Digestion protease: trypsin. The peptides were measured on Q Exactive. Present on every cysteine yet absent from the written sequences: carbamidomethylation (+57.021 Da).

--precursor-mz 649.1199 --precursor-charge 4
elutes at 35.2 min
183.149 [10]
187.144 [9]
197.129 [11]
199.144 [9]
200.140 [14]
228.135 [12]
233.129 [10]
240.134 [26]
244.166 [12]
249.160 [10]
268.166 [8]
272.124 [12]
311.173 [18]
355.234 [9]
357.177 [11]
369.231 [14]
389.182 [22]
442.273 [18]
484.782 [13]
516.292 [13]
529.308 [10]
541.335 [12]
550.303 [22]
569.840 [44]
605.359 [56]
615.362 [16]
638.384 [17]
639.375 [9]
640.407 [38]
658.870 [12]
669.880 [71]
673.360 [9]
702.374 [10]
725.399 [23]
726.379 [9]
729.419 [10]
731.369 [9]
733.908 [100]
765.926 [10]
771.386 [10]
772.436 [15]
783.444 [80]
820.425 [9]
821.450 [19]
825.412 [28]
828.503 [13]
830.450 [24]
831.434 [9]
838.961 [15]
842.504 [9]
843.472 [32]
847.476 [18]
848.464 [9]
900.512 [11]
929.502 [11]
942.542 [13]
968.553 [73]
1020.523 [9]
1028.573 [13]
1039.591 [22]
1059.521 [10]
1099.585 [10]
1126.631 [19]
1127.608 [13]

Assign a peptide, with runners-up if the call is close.
VVKVDVPYQVQEAPGRPTTLQLR
How sure: near certain, 99%

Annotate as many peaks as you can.
733.908 (y13(2+)), 783.444 (y14(2+)), 669.880 (y12(2+)), 605.359 (y11(2+)), 569.840 (y10(2+)), 640.407 (b6), 725.399 (y13-NH3(2+)), 389.182 (internal PYQ), 847.476 (y15(2+)), 838.961 (y15-NH3(2+)), 369.231 (b7(2+)), 200.140 (internal QV-CO), 828.503 (y7), 1028.573 (b9), 228.135 (internal QV), 541.335 (b5), 900.512 (b8), 197.129 (internal VP), 199.144 (b2), 355.234 (internal LQL)
Probable co-eluting peptide: VGEAVDIVGQVGR [z=2] - 357.177 (b4), 516.292 (y5), 615.362 (y6), 843.472 (y8), 942.542 (y9)